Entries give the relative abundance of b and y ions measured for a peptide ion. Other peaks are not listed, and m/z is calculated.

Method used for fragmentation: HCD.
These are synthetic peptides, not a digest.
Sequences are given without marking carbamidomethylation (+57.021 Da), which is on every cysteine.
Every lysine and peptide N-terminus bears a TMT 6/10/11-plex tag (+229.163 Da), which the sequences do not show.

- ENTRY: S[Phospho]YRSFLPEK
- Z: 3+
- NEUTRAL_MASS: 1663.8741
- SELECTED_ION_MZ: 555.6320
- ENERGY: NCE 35
"m/z","Abund [%]","annotation"
"301.689","28","y3++"
"358.231","2","y4++"
"358.670","29","b3++"
"376.276","23","y1+"
"397.169","11","b1+"
"402.186","9","b4++"
"475.720","22","b5++"
"505.318","13","y2+"
"532.262","43","b6++"
"553.332","4","y7++"
"602.371","100","y3+"
"634.864","29","y8++"
"645.310","2","b8++"
"715.455","10","y4+"
"862.524","5","y5+"
"949.556","12","y6+"
"1063.517","1","b6+"
END

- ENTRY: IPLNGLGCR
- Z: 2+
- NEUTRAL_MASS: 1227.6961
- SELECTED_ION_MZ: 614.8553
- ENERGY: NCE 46
"m/z","Abund [%]","annotation"
"175.119","53","y1+"
"335.150","4","y2+"
"343.254","59","b1+"
"392.171","10","y3+"
"440.307","5","b2+"
"505.255","4","y4+"
"553.391","6","b3+"
"562.277","100","y5+"
"676.320","5","y6+"
"724.456","5","b5+"
"789.404","4","y7+"
"886.456","21","y8+"
END

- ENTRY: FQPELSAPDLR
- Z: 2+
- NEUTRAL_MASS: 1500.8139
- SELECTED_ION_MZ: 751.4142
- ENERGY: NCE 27
"m/z","Abund [%]","annotation"
"175.119","6","y1+"
"288.203","100","y2+"
"377.239","10","b1+"
"500.283","2","y4+"
"505.297","18","b2+"
"658.352","1","y6+"
"731.393","4","b4+"
"771.436","3","y7+"
"844.477","2","b5+"
"931.509","2","b6+"
"997.531","7","y9+"
"1002.546","3","b7+"
"1125.590","2","y10+"
"1214.625","16","b9+"
END

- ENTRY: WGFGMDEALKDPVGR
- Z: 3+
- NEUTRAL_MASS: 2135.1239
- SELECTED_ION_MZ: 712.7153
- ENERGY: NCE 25
"m/z","Abund [%]","annotation"
"428.262","67","y4+"
"607.359","20","y9++"
"854.942","100","b11++"
"923.428","7","b6+"
END

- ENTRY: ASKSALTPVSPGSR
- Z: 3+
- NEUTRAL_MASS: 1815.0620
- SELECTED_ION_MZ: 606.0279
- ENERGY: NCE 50
"m/z","Abund [%]","annotation"
"160.090","1","y3++"
"175.119","100","y1+"
"208.616","1","y4++"
"252.132","2","y5++"
"262.151","12","y2+"
"301.207","53","b1+"
"319.172","7","y3+"
"373.252","14","b3++"
"388.239","31","b2+"
"416.225","68","y4+"
"416.768","56","b4++"
"452.287","98","b5++"
"503.257","36","y5+"
"508.829","52","b6++"
"559.353","29","b7++"
"602.326","15","y6+"
"607.879","2","b8++"
"699.378","50","y7+"
"749.456","12","b11++"
"758.438","4","y13++"
"800.426","9","y8+"
"832.529","23","b4+"
"903.566","11","b5+"
"913.510","6","y9+"
"984.547","7","y10+"
"1016.650","5","b6+"
"1071.579","9","y11+"
"1117.698","1","b7+"
END

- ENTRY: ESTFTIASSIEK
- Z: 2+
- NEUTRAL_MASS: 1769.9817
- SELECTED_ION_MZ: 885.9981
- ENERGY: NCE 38
"m/z","Abund [%]","annotation"
"359.213","67","b1+"
"376.276","100","y1+"
"446.245","35","b2+"
"505.318","57","y2+"
"547.292","55","b3+"
"618.402","23","y3+"
"694.361","45","b4+"
"705.434","29","y4+"
"792.466","47","y5+"
"795.409","81","b5+"
"863.504","71","y6+"
"908.493","42","b6+"
"976.588","23","y7+"
"979.530","36","b7+"
"1066.562","16","b8+"
"1077.635","23","y8+"
"1153.594","8","b9+"
"1224.704","10","y9+"
"1266.678","4","b10+"
"1325.751","5","y10+"
"1395.720","9","b11+"
"1412.783","12","y11+"
END

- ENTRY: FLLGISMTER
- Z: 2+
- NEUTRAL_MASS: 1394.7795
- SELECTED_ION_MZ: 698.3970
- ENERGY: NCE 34
"m/z","Abund [%]","annotation"
"175.119","100","y1+"
"304.162","7","y2+"
"377.239","83","b1+"
"405.209","3","y3+"
"490.323","66","b2+"
"536.250","6","y4+"
"603.407","49","b3+"
"623.282","15","y5+"
"660.428","36","b4+"
"736.366","8","y6+"
"773.512","38","b5+"
"793.387","56","y7+"
"860.544","30","b6+"
"906.471","43","y8+"
"991.585","12","b7+"
"1019.555","49","y9+"
"1092.632","11","b8+"
"1221.675","17","b9+"
END

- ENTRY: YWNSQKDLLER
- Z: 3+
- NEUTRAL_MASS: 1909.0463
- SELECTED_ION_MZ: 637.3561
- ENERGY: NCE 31
"m/z","Abund [%]","annotation"
"175.119","72","y1+"
"304.162","4","y2+"
"393.234","16","b1+"
"417.246","4","y3+"
"501.811","3","y6++"
"530.330","58","y4+"
"565.840","2","y7++"
"579.313","4","b2+"
"609.356","12","y8++"
"633.356","15","b6++"
"645.357","5","y5+"
"666.378","8","y9++"
"690.869","100","b7++"
"693.356","6","b3+"
"747.411","20","b8++"
"759.417","23","y10++"
"780.388","2","b4+"
"803.953","17","b9++"
"868.475","37","b10++"
END

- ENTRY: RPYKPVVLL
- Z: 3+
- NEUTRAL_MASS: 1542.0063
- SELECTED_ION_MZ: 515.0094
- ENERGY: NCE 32
"m/z","Abund [%]","annotation"
"132.102","23","y1+"
"193.639","6","b1++"
"245.186","27","y2+"
"344.254","4","y3+"
"386.271","7","b1+"
"502.326","20","b4++"
"540.376","4","y5+"
"550.853","3","b5++"
"600.387","44","b6++"
"649.921","100","b7++"
"706.463","27","b8++"
END

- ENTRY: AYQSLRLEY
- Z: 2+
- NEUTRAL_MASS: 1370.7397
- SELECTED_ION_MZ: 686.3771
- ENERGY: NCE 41
"m/z","Abund [%]","annotation"
"182.081","14","y1+"
"301.207","50","b1+"
"424.208","2","y3+"
"464.271","47","b2+"
"474.777","38","b6++"
"531.319","4","b7++"
"580.309","11","y4+"
"592.329","84","b3+"
"595.840","12","b8++"
"679.361","100","b4+"
"693.393","11","y5+"
"780.425","14","y6+"
"792.445","33","b5+"
"908.484","31","y7+"
"1071.547","28","y8+"
END

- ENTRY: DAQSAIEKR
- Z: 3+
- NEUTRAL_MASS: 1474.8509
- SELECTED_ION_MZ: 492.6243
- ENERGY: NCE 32
"m/z","Abund [%]","annotation"
"175.119","40","y1+"
"266.692","100","y2++"
"331.213","2","y3++"
"345.197","19","b1+"
"387.755","5","y4++"
"416.234","7","b2+"
"423.274","5","y5++"
"466.790","7","y6++"
"530.819","7","y7++"
"532.377","7","y2+"
"544.293","19","b3+"
"566.338","69","y8++"
"631.325","31","b4+"
"651.377","74","b8++"
"702.362","57","b5+"
"774.503","2","y4+"
"815.446","17","b6+"
"932.573","2","y6+"
"944.489","43","b7+"
END

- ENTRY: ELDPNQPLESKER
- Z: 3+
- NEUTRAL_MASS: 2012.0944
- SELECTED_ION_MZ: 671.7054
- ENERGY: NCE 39
"m/z","Abund [%]","annotation"
"175.119","18","y1+"
"304.162","2","y2+"
"331.213","10","y3++"
"359.213","25","b1+"
"374.729","11","y4++"
"439.251","1","y5++"
"472.297","13","b2+"
"544.319","14","y7++"
"587.324","100","b3+"
"608.348","3","y8++"
"665.370","3","y9++"
"684.377","5","b4+"
"713.896","48","y10++"
"748.451","6","y4+"
"771.410","2","y11++"
"798.419","9","b5+"
"827.952","2","y12++"
"877.494","3","y5+"
"919.999","3","b12++"
"926.478","5","b6+"
"990.578","2","y6+"
"1087.631","14","y7+"
"1426.785","1","y10+"
END

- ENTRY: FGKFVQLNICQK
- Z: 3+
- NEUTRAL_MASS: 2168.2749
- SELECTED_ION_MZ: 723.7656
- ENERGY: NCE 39
"m/z","Abund [%]","annotation"
"332.686","6","y3++"
"376.276","38","y1+"
"377.239","11","b1+"
"396.263","11","b3++"
"434.260","3","b2+"
"469.797","34","b4++"
"504.334","30","y2+"
"519.331","47","b5++"
"583.360","100","b6++"
"639.902","36","b7++"
"664.365","61","y3+"
"696.924","75","b8++"
"753.466","14","b9++"
"777.449","18","y4+"
"791.518","4","b3+"
"833.481","5","b10++"
"868.518","2","y10++"
"891.492","25","y5+"
"897.029","7","y11++"
"897.510","7","b11++"
"938.586","4","b4+"
"1004.576","12","y6+"
"1037.655","5","b5+"
"1132.635","7","y7+"
"1165.713","5","b6+"
"1231.703","3","y8+"
"1278.797","1","b7+"
"1378.771","2","y9+"
"1392.840","3","b8+"
END